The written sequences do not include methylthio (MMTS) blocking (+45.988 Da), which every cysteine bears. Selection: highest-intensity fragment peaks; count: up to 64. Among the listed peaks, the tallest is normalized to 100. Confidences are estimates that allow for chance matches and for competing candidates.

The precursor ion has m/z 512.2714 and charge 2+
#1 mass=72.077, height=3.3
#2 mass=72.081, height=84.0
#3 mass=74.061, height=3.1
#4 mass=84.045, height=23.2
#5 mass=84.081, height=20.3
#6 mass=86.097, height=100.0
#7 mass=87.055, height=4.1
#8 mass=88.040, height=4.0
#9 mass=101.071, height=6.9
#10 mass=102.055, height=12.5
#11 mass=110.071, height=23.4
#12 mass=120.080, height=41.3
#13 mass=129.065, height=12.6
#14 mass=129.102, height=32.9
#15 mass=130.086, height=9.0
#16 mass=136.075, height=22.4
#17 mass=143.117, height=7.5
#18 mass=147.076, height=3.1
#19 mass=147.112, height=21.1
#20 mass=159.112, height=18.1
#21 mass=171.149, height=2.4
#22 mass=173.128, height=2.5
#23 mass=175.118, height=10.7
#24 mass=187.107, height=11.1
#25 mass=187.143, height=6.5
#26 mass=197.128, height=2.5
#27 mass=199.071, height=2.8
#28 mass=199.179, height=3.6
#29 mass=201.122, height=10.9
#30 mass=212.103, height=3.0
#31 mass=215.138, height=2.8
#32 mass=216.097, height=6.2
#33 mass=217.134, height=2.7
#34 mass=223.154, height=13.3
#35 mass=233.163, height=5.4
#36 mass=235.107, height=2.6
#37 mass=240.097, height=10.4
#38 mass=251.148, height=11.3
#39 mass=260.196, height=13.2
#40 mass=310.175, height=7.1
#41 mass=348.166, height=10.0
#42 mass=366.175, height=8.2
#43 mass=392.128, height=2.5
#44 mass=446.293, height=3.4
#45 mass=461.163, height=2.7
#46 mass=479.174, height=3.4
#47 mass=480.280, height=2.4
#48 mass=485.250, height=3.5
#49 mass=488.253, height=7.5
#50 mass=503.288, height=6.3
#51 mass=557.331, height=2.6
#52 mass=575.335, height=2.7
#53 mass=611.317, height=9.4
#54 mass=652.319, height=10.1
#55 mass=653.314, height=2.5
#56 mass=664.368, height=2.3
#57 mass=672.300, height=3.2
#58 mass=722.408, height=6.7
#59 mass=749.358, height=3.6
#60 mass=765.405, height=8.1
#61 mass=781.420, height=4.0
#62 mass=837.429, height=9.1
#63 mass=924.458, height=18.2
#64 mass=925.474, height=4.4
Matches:
1. VSDFESVLK	0.99
Monoisotopic mass: 1022.5284 Da; Mass error: -0.2 ppm; Matched intensity: 61%; Bonds covered: 7 of 8; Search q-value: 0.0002; Source protein: Protein transport protein SEC20 (SEC20, P28791); Protein's organism: Saccharomyces cerevisiae
Labelled peaks: y1 at 147.11 | y2 at 260.20 | y4 at 446.29 | y5 at 575.34 | y6 at 722.41 | y7 at 837.43 | y8 at 924.46 | b2 at 187.11 | y1-H2O at 129.10 | y1-NH3 at 130.09 | y4-NH3 2+ at 215.14 | y5-H2O at 557.33 | a2 at 159.11 | internal SDFE at 479.17 | V immonium at 72.08 | E-H2O immonium at 84.05 | K-NH3 immonium at 84.08 | L/I immonium at 86.10 | D immonium at 88.04 | E immonium at 102.06 | F immonium at 120.08

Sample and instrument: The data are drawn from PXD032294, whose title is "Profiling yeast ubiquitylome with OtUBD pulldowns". Derived from Saccharomyces cerevisiae. Experimental condition: material: whole cell lysate, affinity pulldown eluate; medium: YPD; time: mid-exponential phase. The enzyme used for digestion was trypsin. Acquisition was done on Q Exactive.